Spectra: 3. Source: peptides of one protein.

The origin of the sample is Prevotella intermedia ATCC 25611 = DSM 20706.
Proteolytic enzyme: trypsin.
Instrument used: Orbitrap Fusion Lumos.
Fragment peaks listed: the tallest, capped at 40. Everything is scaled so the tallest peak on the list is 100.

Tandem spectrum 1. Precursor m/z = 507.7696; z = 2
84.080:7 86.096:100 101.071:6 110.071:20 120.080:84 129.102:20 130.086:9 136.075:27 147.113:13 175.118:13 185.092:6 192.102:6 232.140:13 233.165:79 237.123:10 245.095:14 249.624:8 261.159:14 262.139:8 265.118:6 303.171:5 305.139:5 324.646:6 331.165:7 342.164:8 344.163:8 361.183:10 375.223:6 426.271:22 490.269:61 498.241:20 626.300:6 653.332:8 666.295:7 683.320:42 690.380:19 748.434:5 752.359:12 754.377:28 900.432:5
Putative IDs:
1. FITYPM[+15.9949]VK, 0.99
Fragment matches:
* 84.080 = imm. K-NH3
* 86.096 = imm. L/I
* 120.080 = imm. F
* 129.102 = y1-H2O
* 130.086 = y1-NH3
* 136.075 = imm. Y
* 147.113 = y1
* 233.165 = a2
* 237.123 = y4-NH3 2+
* 245.095 = internal PM[+15.9949]
* 261.159 = b2
* 265.118 = internal TY
* 344.163 = internal PM[+15.9949]V
* 426.271 = y4-CH4SO
* 490.269 = y4
* 653.332 = y5
* 690.380 = y6-CH4SO
* 754.377 = y6

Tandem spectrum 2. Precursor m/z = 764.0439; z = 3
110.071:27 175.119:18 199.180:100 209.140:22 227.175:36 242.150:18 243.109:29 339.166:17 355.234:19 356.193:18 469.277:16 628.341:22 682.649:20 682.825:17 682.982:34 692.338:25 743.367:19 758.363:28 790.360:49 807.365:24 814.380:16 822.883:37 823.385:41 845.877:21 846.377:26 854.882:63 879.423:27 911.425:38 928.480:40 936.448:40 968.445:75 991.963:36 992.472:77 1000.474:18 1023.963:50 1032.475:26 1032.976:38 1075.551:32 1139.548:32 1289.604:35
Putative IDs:
1. LLQNIESESHFGKDLEM[+15.9949]QR, 0.99
Fragment matches:
* 110.071 = imm. H
* 175.119 = y1
* 199.180 = a2
* 227.175 = b2
* 242.150 = internal LQ
* 243.109 = internal QN
* 355.234 = b3
* 356.193 = internal LQN
* 469.277 = b4
* 628.341 = y5-CH4SO
* 692.338 = y5
* 743.367 = y6-CH4SO
* 758.363 = p-NH3 3+
* 790.360 = y13 2+
* 807.365 = y6
* 822.883 = y14-CH4SO 2+
* 823.385 = y14-CH4SO 2+ M+1
* 845.877 = y14-H2O 2+
* 846.377 = y14-H2O 2+ M+1
* 854.882 = y14 2+
* 879.423 = y15-CH4SO 2+
* 911.425 = y15 2+
* 928.480 = y8-CH4SO
* 936.448 = y16-CH4SO 2+
* 968.445 = y16 2+
* 992.472 = y8
* 1000.474 = y17-CH4SO 2+
* 1023.963 = y17-NH3 2+
* 1032.475 = y17 2+
* 1032.976 = y17 2+ M+1
* 1075.551 = y9-CH4SO
* 1139.548 = y9

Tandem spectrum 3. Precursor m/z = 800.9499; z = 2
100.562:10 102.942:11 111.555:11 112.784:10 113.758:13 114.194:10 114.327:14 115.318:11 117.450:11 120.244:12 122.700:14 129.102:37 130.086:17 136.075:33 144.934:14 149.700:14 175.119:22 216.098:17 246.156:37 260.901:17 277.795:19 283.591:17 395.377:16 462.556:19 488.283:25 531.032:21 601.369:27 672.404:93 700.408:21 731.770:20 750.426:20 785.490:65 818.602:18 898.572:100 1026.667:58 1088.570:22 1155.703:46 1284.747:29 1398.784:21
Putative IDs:
1. TTNEEKLLAILEAR, 0.99
Fragment matches:
* 175.119 = y1
* 216.098 = internal TN
* 246.156 = y2
* 488.283 = y4
* 601.369 = y5
* 672.404 = y6
* 750.426 = y13 2+
* 785.490 = y7
* 898.572 = y8
* 1026.667 = y9
* 1155.703 = y10
* 1284.747 = y11
* 1398.784 = y12

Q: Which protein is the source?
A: Membrane protein insertase YidC (yidC, A0A2D3L8E2).

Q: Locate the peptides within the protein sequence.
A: LLQNIESESHFGKDLEMQR (329-347), FITYPMVK (390-397), TTNEEKLLAILEAR (582-595).

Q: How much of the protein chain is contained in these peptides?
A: 6% coverage, from 41 of 638 residues.